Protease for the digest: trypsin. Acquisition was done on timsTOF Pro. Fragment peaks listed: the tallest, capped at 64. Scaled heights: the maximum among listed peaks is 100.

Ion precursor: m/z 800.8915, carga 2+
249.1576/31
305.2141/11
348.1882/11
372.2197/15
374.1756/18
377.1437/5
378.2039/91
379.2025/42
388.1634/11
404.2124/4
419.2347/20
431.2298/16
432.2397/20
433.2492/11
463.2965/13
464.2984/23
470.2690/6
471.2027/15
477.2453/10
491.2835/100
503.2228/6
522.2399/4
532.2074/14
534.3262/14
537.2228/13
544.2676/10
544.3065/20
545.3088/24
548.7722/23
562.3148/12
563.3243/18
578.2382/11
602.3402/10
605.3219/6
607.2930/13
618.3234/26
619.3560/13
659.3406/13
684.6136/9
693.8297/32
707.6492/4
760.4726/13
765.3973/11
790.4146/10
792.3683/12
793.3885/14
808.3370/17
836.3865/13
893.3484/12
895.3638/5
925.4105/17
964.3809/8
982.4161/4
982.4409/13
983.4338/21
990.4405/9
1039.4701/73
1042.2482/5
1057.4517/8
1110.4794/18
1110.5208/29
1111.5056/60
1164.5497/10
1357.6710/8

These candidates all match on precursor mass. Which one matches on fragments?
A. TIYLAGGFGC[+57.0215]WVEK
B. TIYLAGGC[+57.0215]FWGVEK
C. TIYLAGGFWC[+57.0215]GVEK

Answer: B
Matching b and y ions: 9 for A, 13 for B and 10 for C.

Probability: 99%
Marked peaks: {"432.24": "y4+", "618.32": "y5+", "765.40": "y6+", "925.41": "y7+", "982.44": "y8+", "1039.47": "y9+", "1110.52": "y10+", "693.83": "y12++", "378.20": "b3+", "491.28": "b4+", "562.31": "b5+", "619.36": "b6+", "836.39": "b8+", "544.31": "b5-H2O+", "534.33": "a5+", "792.37": "p-NH3++", "348.19": "internal-YLA"}